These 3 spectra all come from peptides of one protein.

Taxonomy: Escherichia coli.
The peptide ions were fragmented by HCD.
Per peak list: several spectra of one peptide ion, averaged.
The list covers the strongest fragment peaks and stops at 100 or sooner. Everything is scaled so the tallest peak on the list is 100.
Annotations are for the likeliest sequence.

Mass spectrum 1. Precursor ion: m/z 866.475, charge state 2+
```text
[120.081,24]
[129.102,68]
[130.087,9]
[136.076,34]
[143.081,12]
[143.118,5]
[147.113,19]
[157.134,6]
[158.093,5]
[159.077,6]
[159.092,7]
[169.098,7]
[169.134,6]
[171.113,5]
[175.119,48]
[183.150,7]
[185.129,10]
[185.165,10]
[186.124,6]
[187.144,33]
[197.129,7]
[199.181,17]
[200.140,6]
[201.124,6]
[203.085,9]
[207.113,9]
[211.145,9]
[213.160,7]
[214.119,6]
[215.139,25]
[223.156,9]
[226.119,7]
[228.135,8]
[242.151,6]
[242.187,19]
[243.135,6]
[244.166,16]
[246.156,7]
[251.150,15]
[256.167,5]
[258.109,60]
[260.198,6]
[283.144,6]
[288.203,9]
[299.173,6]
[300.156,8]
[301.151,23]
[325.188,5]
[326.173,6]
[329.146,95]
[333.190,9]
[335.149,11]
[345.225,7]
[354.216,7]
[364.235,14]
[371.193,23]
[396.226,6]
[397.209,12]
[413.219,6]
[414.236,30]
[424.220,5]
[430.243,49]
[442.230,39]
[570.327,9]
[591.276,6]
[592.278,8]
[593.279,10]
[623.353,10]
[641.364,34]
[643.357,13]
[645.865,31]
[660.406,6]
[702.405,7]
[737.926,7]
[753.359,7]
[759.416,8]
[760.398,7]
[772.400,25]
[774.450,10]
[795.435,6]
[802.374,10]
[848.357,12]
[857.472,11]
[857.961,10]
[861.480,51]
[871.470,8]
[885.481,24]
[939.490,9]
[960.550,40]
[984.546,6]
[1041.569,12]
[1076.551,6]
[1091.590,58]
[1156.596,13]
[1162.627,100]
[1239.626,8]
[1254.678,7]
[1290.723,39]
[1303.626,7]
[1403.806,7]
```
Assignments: 143.081: b2, 157.134: internal AL-CO, 158.093: y1-NH3, 175.119: y1, 185.129: internal AL, 185.165: internal VL-CO, 200.140: internal KA, 201.124: internal TV, 203.085: internal AM, 213.160: internal VL, 242.187: internal LK, 258.109: b3, 288.203: y2, 300.156: internal DAL, 301.151: a4, 329.146: b4, 371.193: internal ADAL, 414.236: a5, 424.220: b5-H2O, 430.243: internal KAMV, 442.230: b5, 570.327: b6, 623.353: b7-H2O, 641.364: b7, 645.865: y12^2, 660.406: y6, 702.405: y13^2, 737.926: y14^2, 772.400: b8, 774.450: y7, 795.435: y15^2, 857.472: prec-H2O^2, 857.961: prec-NH3^2, 861.480: y8, 871.470: b9, 960.550: y9, 1091.590: y10, 1162.627: y11, 1290.723: y12, 1403.806: y13
Sequences that fit:
* AADALKAMVSNTATVLR	99%

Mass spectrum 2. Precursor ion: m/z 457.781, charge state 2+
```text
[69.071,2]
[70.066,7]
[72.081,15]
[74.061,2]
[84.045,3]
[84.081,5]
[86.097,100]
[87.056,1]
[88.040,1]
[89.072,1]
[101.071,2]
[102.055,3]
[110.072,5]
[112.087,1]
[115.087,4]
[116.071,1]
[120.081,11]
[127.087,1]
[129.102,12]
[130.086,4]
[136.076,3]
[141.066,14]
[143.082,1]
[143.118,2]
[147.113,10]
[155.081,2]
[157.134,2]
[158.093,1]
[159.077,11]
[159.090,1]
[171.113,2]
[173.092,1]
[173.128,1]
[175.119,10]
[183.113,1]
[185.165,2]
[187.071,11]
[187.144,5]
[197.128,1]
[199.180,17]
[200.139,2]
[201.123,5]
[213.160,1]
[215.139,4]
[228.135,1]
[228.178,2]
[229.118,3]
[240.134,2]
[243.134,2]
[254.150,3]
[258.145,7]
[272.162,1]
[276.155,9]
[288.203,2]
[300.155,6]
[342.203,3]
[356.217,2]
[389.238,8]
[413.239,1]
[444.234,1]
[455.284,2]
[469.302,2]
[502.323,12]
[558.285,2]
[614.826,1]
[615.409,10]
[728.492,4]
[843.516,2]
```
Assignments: 84.045: imm. E-H2O, 84.081: imm. K-NH3, 86.097: imm. L/I, 88.040: imm. D, 102.055: imm. E, 129.102: y1-H2O, 130.086: y1-NH3, 147.113: y1, 159.077: a2, 187.071: b2, 201.123: internal DI-CO, 215.139: internal LE-CO, 229.118: internal DI, 243.134: internal LE, 258.145: y2-H2O, 272.162: a3, 276.155: y2, 300.155: b3, 342.203: internal DII, 356.217: internal LLE, 389.238: y3, 413.239: b4, 455.284: internal DIIL, 469.302: internal ILLE, 502.323: y4, 615.409: y5, 728.492: y6, 843.516: y7
Sequences that fit:
* ADIILLEK	99%

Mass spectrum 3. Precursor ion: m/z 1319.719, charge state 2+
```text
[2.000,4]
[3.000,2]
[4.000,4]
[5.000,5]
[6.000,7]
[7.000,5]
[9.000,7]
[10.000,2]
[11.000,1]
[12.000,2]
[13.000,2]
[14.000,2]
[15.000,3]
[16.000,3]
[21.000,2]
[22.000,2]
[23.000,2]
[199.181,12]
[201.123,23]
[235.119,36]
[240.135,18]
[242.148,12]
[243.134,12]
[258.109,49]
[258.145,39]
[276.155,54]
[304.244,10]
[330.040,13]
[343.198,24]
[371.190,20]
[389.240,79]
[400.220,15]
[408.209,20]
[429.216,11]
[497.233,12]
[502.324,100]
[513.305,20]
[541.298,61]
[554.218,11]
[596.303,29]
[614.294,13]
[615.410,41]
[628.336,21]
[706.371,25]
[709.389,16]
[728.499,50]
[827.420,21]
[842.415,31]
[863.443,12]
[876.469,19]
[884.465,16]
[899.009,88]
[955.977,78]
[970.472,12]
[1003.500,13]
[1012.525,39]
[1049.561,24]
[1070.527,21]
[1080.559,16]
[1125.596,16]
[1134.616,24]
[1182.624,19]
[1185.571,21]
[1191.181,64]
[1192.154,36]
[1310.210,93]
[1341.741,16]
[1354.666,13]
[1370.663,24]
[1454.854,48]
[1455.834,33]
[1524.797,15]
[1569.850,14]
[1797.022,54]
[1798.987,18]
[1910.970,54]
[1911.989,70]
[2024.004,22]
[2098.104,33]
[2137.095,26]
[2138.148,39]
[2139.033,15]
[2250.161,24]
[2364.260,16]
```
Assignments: 201.123: internal IS, 243.134: internal LE, 258.109: b3, 258.145: y2-H2O, 276.155: y2, 343.198: a4, 371.190: b4, 389.240: y3, 502.324: y4, 513.305: a6, 541.298: b6, 615.410: y5, 628.336: b7, 709.389: b8-H2O, 728.499: y6, 827.420: b17^2, 842.415: b9, 899.009: y17^2, 955.977: b20^2, 970.472: b11, 1003.500: b21-H2O^2, 1012.525: b21^2, 1049.561: y20^2, 1125.596: b23^2, 1134.616: y22^2, 1182.624: y23-NH3^2, 1191.181: y23^2, 1341.741: y12, 1454.854: y13, 1455.834: y13 13C, 1524.797: b16, 1569.850: y14, 1797.022: y17, 1910.970: b20, 1911.989: y18, 2024.004: b21, 2098.104: y20, 2137.095: b22, 2250.161: b23, 2364.260: y23-NH3
Sequences that fit:
* AADIGISVDGAVDIAREAADIILLEK	99%

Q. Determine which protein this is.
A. Magnesium-transporting ATPase, P-type 1 (mgtA, P0ABB8).

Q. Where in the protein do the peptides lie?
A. AADALKAMVSNTATVLR (145-161), AADIGISVDGAVDIAREAADIILLEK (651-676), ADIILLEK (669-676).

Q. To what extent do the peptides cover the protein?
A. Residue count: 43 covered of 898 total (5%).